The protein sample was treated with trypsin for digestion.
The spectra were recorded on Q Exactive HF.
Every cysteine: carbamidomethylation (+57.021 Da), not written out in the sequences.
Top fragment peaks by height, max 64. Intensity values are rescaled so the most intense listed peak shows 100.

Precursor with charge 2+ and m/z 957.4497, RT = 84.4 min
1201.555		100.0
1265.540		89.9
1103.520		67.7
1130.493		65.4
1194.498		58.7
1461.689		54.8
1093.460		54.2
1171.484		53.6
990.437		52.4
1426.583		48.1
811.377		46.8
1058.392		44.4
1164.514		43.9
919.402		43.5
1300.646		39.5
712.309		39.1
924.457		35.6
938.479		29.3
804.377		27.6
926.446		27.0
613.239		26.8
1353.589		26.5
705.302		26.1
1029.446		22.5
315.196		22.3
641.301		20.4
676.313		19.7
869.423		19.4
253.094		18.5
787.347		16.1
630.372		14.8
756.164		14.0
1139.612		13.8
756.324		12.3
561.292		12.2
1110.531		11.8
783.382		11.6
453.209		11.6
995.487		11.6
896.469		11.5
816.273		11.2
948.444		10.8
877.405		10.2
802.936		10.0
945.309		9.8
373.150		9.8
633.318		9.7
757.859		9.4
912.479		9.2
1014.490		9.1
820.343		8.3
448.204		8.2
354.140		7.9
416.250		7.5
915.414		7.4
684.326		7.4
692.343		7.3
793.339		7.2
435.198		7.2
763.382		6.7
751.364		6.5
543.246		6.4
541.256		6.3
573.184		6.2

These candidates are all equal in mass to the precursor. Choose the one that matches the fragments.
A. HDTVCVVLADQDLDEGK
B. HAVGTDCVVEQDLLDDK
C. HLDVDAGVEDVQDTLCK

Option A.

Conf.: very strong, 99%
Annotation: y10 = 1103.52; y13 = 1461.69; y9 = 990.44; b7 = 811.38; y8 = 919.40; b6 = 712.31; b8 = 924.46; y7 = 804.38; b5 = 613.24; y6 = 676.31; b2 = 253.09; y7-NH3 = 787.35; y5 = 561.29; b10 = 1110.53; a7 = 783.38; b4 = 453.21; b9 = 995.49; a8 = 896.47; precursor-H2O 2+ = 948.44; y4 = 448.20; b3 = 354.14; b4-H2O = 435.20